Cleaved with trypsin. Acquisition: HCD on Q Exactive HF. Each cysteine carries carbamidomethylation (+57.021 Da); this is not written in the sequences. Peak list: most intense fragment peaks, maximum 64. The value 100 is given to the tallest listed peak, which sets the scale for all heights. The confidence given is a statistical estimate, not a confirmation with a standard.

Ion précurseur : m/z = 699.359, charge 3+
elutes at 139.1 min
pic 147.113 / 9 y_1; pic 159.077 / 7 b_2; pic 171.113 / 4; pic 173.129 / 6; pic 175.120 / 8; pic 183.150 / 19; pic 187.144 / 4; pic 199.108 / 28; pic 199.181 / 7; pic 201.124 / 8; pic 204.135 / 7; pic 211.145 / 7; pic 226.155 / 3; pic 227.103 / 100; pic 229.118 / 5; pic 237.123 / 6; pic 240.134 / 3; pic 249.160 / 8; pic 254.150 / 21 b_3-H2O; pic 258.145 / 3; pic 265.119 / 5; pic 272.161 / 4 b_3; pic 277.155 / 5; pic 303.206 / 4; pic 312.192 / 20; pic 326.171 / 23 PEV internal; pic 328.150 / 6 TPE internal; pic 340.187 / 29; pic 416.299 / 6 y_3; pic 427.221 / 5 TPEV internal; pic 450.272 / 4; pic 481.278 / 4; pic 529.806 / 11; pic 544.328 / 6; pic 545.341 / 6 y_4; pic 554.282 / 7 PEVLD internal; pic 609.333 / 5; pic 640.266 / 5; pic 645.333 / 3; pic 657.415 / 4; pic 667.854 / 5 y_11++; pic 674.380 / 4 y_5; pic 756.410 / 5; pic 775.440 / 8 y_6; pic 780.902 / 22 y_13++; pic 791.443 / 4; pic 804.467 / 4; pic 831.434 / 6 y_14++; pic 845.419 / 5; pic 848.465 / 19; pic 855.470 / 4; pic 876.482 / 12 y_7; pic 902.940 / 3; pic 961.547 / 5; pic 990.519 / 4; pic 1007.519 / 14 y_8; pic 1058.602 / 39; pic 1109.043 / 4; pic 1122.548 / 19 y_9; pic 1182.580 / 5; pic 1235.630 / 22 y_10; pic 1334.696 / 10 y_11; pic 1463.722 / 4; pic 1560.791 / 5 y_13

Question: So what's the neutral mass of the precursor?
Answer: 2095.055 Da, where the mass equals 3 times (m/z − 1.00728).

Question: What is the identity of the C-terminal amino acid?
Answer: Lysine, K.

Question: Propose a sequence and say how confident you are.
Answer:
  GTLYTPEVLDMTTEELRK - 99%

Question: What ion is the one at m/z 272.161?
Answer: m/z 272.161 corresponds to b_3, i.e. the first 3 residues (GTL), charge 1+.

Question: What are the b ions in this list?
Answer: b2 and b3.